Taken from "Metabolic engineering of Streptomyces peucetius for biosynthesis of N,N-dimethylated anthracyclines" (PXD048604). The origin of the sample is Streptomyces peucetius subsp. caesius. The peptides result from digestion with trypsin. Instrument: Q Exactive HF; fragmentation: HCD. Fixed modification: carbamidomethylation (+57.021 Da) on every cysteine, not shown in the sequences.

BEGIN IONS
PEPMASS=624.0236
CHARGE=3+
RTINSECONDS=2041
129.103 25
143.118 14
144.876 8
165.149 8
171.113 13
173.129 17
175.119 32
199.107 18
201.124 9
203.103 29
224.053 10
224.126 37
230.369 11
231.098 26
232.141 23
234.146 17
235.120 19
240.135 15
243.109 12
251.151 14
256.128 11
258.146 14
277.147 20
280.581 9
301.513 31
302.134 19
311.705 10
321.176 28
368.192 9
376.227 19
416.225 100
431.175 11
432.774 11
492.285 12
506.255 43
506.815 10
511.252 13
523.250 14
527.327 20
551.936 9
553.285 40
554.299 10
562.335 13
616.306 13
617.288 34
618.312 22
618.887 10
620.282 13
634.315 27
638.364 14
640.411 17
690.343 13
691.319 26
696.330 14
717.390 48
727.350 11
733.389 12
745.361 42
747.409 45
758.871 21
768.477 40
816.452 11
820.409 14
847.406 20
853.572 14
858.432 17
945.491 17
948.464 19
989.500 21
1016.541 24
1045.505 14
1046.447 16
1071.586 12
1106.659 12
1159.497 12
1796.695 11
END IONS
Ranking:
1. KRLELQLNQLQGQSSK, probability 99%
Mods: none; Chemical formula: C79H140N26O26; Theoretical neutral mass: 1869.0432 Da; Order not shown by the fragments: K1-E4, N8-Q9, G12-Q13, S15-K16
Fragment annotation: 234.146 (y2), 321.176 (y3), 506.255 (y5), 634.315 (y6), 747.409 (y7), 989.500 (y9), 527.327 (b4), 640.411 (b5), 768.477 (b6), 562.335 (b9^2), 618.887 (b10^2), 129.103 (y1-18), 616.306 (y6-18), 617.288 (y6-17), 858.432 (y8-17), 311.705 (b5-18^2), 376.227 (b6-17^2), 432.774 (b7-17^2)